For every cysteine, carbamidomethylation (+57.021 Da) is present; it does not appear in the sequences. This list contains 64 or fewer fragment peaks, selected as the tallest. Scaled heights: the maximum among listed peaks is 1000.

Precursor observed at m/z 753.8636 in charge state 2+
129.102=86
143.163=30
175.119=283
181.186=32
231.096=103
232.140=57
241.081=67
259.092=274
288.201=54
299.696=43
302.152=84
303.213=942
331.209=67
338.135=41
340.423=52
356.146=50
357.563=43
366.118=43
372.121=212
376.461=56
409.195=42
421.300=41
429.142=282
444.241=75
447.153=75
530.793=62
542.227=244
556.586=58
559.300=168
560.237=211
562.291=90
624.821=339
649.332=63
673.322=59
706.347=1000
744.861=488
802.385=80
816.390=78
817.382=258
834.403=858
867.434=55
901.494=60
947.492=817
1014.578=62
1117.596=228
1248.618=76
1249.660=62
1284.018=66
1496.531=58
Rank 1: EEMGLLQGSSGDKR (secure)
Molecular formula: C60H103N19O24S
Error: -1.2 ppm
Matched intensity: 84%
Bond coverage: 10 of 13
Precursor neutral mass: 1505.713 Da
Peak identities: 175.119: y1, 231.096: a2, 241.081: b2-H2O, 259.092: b2, 302.152: internal-MGL, 303.213: y2, 372.121: b3-H2O, 409.195: y8-NH3++, 429.142: b4-H2O, 447.153: b4, 530.793: y10++, 542.227: b5-H2O, 559.300: y11++, 560.237: b5, 562.291: y5, 624.821: y12++, 649.332: y6, 673.322: b6, 706.347: y7, 744.861: prec-H2O++, 816.390: y8-H2O, 817.382: y8-NH3, 834.403: y8, 947.492: y9, 1117.596: y11

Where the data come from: The sample analysed here came from Homo sapiens. Fragmentation was done with HCD.